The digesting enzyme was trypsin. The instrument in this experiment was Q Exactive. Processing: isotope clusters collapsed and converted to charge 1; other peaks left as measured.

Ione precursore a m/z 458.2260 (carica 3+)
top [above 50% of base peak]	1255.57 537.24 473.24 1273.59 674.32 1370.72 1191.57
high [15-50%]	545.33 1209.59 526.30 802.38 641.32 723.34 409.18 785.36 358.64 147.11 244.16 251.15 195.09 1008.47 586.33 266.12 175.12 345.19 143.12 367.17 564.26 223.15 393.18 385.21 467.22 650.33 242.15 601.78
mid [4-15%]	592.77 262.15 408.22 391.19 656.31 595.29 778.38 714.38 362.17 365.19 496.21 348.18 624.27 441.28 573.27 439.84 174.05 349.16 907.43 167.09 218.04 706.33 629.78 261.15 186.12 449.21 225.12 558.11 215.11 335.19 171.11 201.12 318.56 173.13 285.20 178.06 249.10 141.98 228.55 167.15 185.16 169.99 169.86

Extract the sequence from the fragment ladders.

The 3+ precursor ion, m/z 458.2260, has neutral mass 1371.656 Da.

Start at 19.018 (water plus a proton) and follow the y series from the C-terminus:
y1 175.12: +156.10 = R
y2 262.15: +87.03 = S
y3 409.18: +147.03 = M(+15.99)
y4 537.24: +128.06 = Q
y5 650.33: +113.09 = L/I
y6 778.38: +128.05 = Q
y7 907.43: +129.05 = E
y8 1008.47: +101.04 = T
y ion 1273.59: +265.12 = a gap, perhaps H + Q
Mass difference, last y ion to MH+: 99.07 = V

From the N-terminus, the b series, with one proton (1.007) as its origin:
b2 171.11: +170.10 = a gap, perhaps A + V, or G + L/I
b4 365.19: +194.08 = a gap, perhaps G + H
b6 595.29: +230.10 = a gap, perhaps E + T, or M + V
b7 723.34: +128.05 = Q

Across the two ladders, b 171.11 to the complement of y 1273.59: 71.03 = A

Together the steps give VA<194.08>TEQLQM[Oxidation]SR, with each open stretch written as its mass. Each L may be isoleucine.

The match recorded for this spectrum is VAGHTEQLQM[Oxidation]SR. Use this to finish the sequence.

Gap 194.08 -> GH (194.080)
Total: 1371.656 Da calculated, 1371.656 Da from the precursor.

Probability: 99%
Annotation: y1+ 175.12, y2+ 262.15, y3+ 409.18, y4+ 537.24, y5+ 650.33, y6+ 778.38, y7+ 907.43, y8+ 1008.47, y9++ 573.27, y10++ 601.78, y11+ 1273.59, b2+ 171.11, b4+ 365.19, b6+ 595.29, b7+ 723.34, b7++ 362.17, y3-CH4SO+ 345.19, y4-CH4SO+ 473.24, y5-CH4SO+ 586.33, y6-CH4SO+ 714.38, y9-H2O++ 564.26, y10-H2O++ 592.77, y11-CH4SO+ 1209.59, y11-H2O+ 1255.57, a2+ 143.12, int. AGH 266.12, int. AGHT 367.17, int. HTEQ 496.21